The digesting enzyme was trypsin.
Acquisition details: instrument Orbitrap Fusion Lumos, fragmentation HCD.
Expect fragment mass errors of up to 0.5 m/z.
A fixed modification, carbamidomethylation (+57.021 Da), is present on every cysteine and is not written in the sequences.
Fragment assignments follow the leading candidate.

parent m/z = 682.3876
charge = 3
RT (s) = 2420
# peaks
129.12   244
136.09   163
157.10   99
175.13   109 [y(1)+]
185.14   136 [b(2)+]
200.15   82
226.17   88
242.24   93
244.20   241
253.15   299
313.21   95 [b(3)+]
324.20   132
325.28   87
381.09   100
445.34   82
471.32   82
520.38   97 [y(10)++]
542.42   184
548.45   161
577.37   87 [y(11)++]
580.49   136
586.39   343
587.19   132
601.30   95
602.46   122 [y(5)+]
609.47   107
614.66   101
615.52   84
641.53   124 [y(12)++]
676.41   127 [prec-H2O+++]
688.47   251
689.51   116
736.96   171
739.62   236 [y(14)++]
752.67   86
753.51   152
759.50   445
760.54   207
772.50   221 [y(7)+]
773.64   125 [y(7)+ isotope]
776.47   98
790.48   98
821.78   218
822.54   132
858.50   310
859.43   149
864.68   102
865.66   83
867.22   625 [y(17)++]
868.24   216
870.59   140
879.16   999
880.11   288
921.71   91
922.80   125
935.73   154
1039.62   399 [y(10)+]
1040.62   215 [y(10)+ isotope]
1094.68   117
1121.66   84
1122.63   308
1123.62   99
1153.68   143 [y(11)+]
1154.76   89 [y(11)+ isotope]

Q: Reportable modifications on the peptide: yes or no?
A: No, none to report.

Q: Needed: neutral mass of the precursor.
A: With 1.00728 as the proton mass, (m/z − 1.00728) × 3 = 2044.141 Da.

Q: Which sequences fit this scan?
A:
  LAQPGTPVKNPGLGLQAVER (confidence 0.99)

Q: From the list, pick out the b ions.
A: b2 and b3.

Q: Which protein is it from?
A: Uncharacterized protein (A0A913YK56), residues 2388 to 2407.

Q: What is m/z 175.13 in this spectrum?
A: The annotation at m/z 175.13 is y(1)+, which stands for the last residue (R), charge 1+.